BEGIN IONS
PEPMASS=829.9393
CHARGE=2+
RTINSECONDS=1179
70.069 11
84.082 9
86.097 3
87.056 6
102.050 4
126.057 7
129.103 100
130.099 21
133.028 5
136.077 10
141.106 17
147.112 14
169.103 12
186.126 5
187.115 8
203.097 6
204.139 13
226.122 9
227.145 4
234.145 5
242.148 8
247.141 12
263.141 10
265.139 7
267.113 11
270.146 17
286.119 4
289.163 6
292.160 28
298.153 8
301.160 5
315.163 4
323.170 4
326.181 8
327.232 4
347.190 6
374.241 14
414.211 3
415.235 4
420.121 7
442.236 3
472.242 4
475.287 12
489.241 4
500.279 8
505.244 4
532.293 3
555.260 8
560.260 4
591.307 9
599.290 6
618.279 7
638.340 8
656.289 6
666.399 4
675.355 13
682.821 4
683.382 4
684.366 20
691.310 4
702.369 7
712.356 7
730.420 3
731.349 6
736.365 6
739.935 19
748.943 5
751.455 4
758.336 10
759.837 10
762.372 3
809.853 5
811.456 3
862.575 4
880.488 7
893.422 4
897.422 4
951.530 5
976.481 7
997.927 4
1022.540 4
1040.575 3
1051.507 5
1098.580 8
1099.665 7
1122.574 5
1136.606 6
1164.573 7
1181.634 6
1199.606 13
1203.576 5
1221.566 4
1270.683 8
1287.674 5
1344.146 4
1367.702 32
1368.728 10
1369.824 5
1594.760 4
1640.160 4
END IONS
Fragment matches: 147.112 = y1+, 204.139 = y2+, 374.241 = y4+, 475.287 = y5+, 638.340 = y6+, 751.455 = y7+, 880.488 = y8+, 951.530 = y9+, 1098.580 = y10+, 1199.606 = y11+, 1270.683 = y12+, 1367.702 = y13+, 684.366 = y13++, 292.160 = b2+, 129.103 = y1-H2O+, 186.126 = y2-H2O+, 187.115 = y2-NH3+, 1181.634 = y11-H2O+, 591.307 = y11-H2O++, 675.355 = y13-H2O++, 442.236 = b4-H2O+, 762.372 = b7-NH3+, 270.146 = internal-PAT, 84.082 = immonium K-NH3, 86.097 = immonium L/I, 136.077 = immonium Y
Proposed peptide: YKPATFAEIYTGIGK (firm, 99%)
Modifications: none
Formula: C79H119N17O22
Monoisotopic mass: 1657.8716 Da
Intensity explained: 44%
Bond coverage: 12 of 14
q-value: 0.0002
Protein: ES1 protein homolog, mitochondrial (LOC102655882, A0A7M7SSC1)
Species: Apis mellifera
Neutral mass: 1657.864 Da
Stretches of unproven order: Y1-K2, G12-I13

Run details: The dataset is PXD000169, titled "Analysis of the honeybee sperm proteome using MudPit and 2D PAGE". Species sampled: Apis mellifera. The sample was digested using trypsin.